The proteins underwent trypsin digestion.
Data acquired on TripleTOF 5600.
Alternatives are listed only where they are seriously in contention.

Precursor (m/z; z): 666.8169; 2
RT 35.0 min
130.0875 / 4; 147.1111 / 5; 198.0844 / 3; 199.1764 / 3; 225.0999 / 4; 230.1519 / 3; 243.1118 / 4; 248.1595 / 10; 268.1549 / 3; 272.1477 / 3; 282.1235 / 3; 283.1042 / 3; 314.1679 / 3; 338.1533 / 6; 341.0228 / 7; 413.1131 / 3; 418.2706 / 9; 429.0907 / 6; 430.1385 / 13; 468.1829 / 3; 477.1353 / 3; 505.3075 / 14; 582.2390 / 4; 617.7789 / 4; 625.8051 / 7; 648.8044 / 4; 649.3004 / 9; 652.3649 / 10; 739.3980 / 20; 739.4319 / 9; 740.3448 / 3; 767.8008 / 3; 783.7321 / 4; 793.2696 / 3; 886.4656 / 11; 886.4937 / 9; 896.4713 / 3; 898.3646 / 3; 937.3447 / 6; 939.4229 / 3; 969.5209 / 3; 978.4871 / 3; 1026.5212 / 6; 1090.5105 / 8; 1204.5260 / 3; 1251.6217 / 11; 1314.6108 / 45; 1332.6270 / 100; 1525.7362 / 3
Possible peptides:
1. QNGM(+15.99)FSFSGLTK (very strong, 99%)
Modified residues: oxidation on M4
Chemical formula: C58H89N15O19S
Mass error: +0.9 ppm
Share of listed intensity explained: 55%
Bonds covered: 8 of 11
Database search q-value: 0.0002
Protein match: Aspartate aminotransferase (aspC, P00509)
Protein's organism: Escherichia coli
Stretches of unproven order: Q1-N2, G3-M4, G9-L10
Ions assigned: 147.1111 (y1) | 248.1595 (y2) | 418.2706 (y4) | 505.3075 (y5) | 652.3649 (y6) | 739.3980 (y7) | 886.4656 (y8) | 1090.5105 (y10) | 243.1118 (b2) | 130.0875 (y1-NH3) | 230.1519 (y2-H2O) | 1026.5212 (y10-CH4SO) | 225.0999 (b2-H2O) | 282.1235 (b3-H2O) | 283.1042 (b3-NH3) | 430.1385 (b4-NH3) | 1332.6270 (parent)